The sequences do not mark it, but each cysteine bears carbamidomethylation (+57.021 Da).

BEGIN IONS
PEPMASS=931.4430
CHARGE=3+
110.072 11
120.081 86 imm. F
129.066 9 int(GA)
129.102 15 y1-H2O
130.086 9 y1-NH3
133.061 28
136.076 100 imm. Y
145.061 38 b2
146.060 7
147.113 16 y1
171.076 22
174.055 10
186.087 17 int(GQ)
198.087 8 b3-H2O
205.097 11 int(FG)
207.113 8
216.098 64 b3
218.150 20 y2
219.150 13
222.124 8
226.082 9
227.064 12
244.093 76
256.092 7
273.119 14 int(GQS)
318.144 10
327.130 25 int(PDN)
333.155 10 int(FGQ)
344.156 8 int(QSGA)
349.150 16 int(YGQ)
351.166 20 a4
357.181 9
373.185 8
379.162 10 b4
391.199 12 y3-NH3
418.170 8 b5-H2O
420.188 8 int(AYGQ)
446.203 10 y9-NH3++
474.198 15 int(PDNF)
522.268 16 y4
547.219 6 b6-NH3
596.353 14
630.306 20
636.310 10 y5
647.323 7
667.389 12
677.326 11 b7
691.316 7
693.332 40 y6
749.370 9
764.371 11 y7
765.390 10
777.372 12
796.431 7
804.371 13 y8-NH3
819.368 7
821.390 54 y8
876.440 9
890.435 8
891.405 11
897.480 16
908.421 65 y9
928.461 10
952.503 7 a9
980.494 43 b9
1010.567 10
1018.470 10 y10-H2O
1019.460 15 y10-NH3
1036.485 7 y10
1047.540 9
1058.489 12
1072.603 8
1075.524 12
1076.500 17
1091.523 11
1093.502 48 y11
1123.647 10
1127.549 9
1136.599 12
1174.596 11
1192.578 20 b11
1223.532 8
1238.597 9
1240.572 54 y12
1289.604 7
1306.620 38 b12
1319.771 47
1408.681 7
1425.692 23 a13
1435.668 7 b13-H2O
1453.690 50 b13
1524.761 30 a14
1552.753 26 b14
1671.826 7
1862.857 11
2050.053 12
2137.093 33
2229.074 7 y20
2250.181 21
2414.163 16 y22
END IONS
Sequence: SGAYGQLFRPDNFVFGQSGAGNNW(+3.99)AK [fairly high]
Theoretical neutral mass: 2791.3103 Da | Share of listed intensity explained: 63% | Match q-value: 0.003 | Observed mass: 2791.307 Da

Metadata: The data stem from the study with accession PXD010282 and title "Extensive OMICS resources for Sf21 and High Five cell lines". The study's record names Spodoptera frugiperda and Trichoplusia ni. Sample details: strain: Sf21; material: cells; extract: tryptic peptides, high pH reversed-phase prefractionated; method: MaxQuant Andromeda peak list, HCD FTMS. enzyme=trypsin. Note that fragments of known charge are reported as if singly charged.